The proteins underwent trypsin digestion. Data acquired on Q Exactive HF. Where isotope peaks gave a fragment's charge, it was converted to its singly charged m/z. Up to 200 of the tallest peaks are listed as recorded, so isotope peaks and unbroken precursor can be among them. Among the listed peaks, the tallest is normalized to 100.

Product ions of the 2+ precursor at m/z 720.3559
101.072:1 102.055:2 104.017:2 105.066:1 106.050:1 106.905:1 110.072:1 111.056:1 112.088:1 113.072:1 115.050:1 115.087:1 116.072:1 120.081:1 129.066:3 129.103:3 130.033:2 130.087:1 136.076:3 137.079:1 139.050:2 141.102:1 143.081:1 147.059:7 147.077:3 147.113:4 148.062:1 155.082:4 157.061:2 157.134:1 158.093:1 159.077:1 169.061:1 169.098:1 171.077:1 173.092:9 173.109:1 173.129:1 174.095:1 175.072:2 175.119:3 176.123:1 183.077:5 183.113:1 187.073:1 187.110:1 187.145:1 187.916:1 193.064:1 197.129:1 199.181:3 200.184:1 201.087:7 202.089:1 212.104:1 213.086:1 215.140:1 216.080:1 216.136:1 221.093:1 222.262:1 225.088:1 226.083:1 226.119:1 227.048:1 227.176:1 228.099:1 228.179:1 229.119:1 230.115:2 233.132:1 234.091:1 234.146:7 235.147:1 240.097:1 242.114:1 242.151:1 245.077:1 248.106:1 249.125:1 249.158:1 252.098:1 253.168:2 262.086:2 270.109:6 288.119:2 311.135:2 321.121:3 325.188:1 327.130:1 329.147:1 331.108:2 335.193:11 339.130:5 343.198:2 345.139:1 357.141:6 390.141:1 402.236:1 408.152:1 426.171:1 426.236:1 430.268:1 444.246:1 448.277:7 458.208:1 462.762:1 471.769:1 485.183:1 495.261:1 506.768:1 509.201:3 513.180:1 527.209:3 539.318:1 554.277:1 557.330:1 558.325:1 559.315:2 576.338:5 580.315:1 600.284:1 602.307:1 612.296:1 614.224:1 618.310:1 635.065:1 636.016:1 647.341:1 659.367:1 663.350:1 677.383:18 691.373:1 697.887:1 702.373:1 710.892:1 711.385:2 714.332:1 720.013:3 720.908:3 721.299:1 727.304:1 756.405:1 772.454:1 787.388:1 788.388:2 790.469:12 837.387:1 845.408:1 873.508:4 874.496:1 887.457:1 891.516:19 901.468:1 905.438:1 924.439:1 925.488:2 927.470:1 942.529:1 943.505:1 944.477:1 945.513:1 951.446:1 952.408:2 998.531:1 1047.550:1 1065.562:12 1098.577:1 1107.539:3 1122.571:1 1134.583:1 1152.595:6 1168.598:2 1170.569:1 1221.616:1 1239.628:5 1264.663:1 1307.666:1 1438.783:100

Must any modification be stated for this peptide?
Yes, propionamide on C5.

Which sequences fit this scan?
#1 EASSC[+71.0371]TLTQLTSK 0.90

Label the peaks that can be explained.
147.113 is y1 +K | 234.146 is y2 +S | 335.193 is y3 +T | 448.277 is y4 +L | 576.338 is y5 +Q | 677.383 is y6 +T | 790.469 is y7 +L | 891.516 is y8 +T | 1065.562 is y9 +C[+71.0371] | 1152.595 is y10 +S | 1239.628 is y11 +S | 201.087 is b2 +EA | 288.119 is b3 +S | 129.103 is y1-H2O | 130.087 is y1-NH3 | 216.136 is y2-H2O | 430.268 is y4-H2O | 558.325 is y5-H2O | 559.315 is y5-NH3 | 659.367 is y6-H2O | 772.454 is y7-H2O | 873.508 is y8-H2O | 874.496 is y8-NH3 | 1047.550 is y9-H2O | 1134.583 is y10-H2O | 1221.616 is y11-H2O | 183.077 is b2-H2O | 270.109 is b3-H2O | 357.141 is b4-H2O | 102.055 is a1 | 173.092 is a2 | 147.077 is internal SS-CO | 157.061 is internal SS-H2O | 159.077 is internal AS | 175.072 is internal SS | 187.145 is internal TL-CO | 197.129 is internal TL-H2O | 212.104 is internal TQ-H2O | 215.140 is internal TL | 230.115 is internal TQ | 234.091 is internal SC[+71.0371]-CO | 242.151 is internal QL | 262.086 is internal SC[+71.0371] | 325.188 is internal LTQ-H2O | 343.198 is internal LTQ | 444.246 is internal TLTQ | 101.072 is imm(Q) | 174.095 is a2 isotope | 202.089 is b2 isotope | 235.147 is y2 isotope

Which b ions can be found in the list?
b2 and b3.

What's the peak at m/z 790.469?
The peak at m/z 790.469 belongs to y7, i.e. the last 7 residues (LTQLTSK), charge 1+.

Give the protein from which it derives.
Small ribosomal subunit protein eS1 (RPS1, A0A8S8ZXF1), residues 175 to 187.